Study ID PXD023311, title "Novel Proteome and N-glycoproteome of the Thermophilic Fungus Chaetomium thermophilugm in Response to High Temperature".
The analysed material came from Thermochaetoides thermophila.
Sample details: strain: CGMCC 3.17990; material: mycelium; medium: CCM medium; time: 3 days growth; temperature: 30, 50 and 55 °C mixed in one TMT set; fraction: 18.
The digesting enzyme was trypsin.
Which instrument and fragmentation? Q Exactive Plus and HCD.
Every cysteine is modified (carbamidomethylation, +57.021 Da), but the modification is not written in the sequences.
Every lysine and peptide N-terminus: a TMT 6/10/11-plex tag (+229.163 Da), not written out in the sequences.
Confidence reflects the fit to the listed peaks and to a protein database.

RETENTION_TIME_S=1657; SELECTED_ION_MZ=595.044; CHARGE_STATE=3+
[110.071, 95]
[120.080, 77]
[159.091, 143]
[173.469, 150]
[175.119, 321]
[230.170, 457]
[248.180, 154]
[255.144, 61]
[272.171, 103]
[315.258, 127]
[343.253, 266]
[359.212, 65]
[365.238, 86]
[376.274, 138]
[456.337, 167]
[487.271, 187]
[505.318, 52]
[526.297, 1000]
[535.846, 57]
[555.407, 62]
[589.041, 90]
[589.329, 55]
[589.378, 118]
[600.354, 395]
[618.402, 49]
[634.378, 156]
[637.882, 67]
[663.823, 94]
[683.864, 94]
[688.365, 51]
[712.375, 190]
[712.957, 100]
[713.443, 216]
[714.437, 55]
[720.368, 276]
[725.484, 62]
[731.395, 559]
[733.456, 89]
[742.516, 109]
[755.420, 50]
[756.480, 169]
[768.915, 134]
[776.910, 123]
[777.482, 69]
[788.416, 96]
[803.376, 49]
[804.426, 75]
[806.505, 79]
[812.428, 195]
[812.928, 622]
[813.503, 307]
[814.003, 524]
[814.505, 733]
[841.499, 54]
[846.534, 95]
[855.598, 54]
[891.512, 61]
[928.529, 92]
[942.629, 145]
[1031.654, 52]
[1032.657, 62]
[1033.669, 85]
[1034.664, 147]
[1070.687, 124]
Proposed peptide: EQLIQSILKPR
Probability: 0.99
Also possible: -
Mods: only the fixed ones; Calculated monoisotopic mass: 1782.1133 Da; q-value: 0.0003; Protein match: Pentatricopeptide repeat-containing protein (CTHT_0071570, G0SFP2); Protein's organism: Chaetomium thermophilum; Measured neutral mass: 1782.110 Da
Peak assignments: 230.17 -> tag ion, 600.35 -> b3, 175.12 -> y1, 813.50 -> a5, 713.44 -> b4, 487.27 -> b2, 756.48 -> b9(2+), 942.63 -> y6, 1070.69 -> y7, 589.38 -> precursor-H2O(3+)+i, 742.52 -> y4, 272.17 -> y2, 712.96 -> y10(2+), 928.53 -> b6, 589.04 -> precursor-H2O(3+), 359.21 -> b1, 725.48 -> y4-NH3, 255.14 -> y2-NH3, 535.85 -> y7(2+), 855.60 -> y5, 841.50 -> b5